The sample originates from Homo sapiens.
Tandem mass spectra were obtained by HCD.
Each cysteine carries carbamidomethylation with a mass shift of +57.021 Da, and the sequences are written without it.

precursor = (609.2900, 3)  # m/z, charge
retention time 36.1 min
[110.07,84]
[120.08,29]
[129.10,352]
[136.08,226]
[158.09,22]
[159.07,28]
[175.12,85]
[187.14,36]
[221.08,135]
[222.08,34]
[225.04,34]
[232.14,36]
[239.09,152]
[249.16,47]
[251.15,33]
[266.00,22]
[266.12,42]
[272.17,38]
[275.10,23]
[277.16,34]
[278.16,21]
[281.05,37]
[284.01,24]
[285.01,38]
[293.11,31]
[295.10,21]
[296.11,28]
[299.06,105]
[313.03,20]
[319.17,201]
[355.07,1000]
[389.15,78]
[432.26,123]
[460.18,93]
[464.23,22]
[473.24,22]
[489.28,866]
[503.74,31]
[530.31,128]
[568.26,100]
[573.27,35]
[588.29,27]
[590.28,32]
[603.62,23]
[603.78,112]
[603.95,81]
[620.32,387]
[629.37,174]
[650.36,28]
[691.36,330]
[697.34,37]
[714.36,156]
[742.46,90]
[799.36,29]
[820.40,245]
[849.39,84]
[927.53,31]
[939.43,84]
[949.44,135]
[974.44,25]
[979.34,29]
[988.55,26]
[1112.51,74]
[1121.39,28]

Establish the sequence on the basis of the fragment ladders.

Precursor m/z = 609.2900, charge = 3+, neutral mass = 1824.848 Da.

y-ion ladder, read starting at the C-terminus, from H2O plus a proton (19.018):
y1 175.12: +156.10 = R
y2 232.14: +57.02 = G
y3 319.17: +87.03 = S
y4 432.26: +113.09 = L/I
y5 489.28: +57.02 = G
y6 620.32: +131.04 = M
y7 691.36: +71.04 = A
y8 820.40: +129.04 = E
y9 949.44: +129.04 = E
y10 1112.51: +163.07 = Y
Last y ion to whole peptide (MH+): 713.35 = residues not identified by this step

The steps fix <713.35>YEEAMGLSGR, where a mass stands for residues that they leave open. I and L are not distinguished.

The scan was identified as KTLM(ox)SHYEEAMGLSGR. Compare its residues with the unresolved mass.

The gap of 713.35 is KTLM(ox)SH, calculated 713.353.
Calculated mass 1824.850 Da; observed 1824.848 Da.

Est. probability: 99%
Assignments: 489.28 [y5+] | 620.32 [y6+] | 691.36 [y7+] | 820.40 [y8+] | 136.08 [Y immonium] | 319.17 [y3+] | 714.36 [b6+] | 949.44 [y9+] | 432.26 [y4+] | 603.78 [b10++] | 568.26 [b9++] | 175.12 [y1+] | 849.39 [y15++] | 110.07 [H immonium] | 389.15 [internal-EAMG] | 1112.51 [y10+] | 697.34 [b6-NH3+] | 232.14 [y2+] | 503.74 [b8++] | 293.11 [internal-YE] | 650.36 [b6-CH4SO+] | 603.62 [precursor-NH3+++] | 275.10 [internal-YE-H2O] | 158.09 [y1-NH3+] | 473.24 [b4-NH3+]